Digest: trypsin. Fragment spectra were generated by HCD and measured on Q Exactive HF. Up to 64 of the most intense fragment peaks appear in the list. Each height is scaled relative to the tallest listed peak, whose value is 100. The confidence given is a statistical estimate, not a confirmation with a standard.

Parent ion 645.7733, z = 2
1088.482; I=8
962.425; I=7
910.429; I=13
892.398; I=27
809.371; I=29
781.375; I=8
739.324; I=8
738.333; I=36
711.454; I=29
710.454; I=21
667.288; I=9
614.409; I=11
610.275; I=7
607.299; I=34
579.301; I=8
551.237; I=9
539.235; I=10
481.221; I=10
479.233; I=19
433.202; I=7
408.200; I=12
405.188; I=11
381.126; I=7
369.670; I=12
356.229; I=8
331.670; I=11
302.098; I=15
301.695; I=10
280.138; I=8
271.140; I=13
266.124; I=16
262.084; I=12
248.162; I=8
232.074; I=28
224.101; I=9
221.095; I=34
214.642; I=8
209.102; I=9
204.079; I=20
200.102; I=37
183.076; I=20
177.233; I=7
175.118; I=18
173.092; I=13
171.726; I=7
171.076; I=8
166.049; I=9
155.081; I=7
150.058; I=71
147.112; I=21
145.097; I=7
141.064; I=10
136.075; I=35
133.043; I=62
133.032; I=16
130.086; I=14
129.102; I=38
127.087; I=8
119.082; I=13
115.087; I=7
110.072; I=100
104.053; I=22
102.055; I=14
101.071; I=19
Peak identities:
150.058: y1+
221.095: y2+
381.126: y3+
200.102: b2+
271.140: b3+
479.233: b5+
607.299: b6+
738.333: b7+
369.670: b7++
809.371: b8+
405.188: b8++
183.076: b2-NH3+
579.301: a6+
781.375: a8+
145.097: int. AT-CO
155.081: int. AT-H2O
173.092: int. AT
204.079: int. C(+57.02)A-CO
209.102: int. AH
232.074: int. C(+57.02)A
262.084: int. TC(+57.02)
266.124: int. HQ
280.138: int. AAH
408.200: int. QAAH
101.071: imm Q
104.053: imm M
110.072: imm H
133.043: imm C(cam)
Candidate sequences:
#1 AQAAHQMATC(+57.02)AM: confident, 99%
Chemical formula: C50H83N17O17S3
Theoretical neutral mass: 1289.5315 Da
Share of listed intensity explained: 59%
Bonds covered: 9 of 11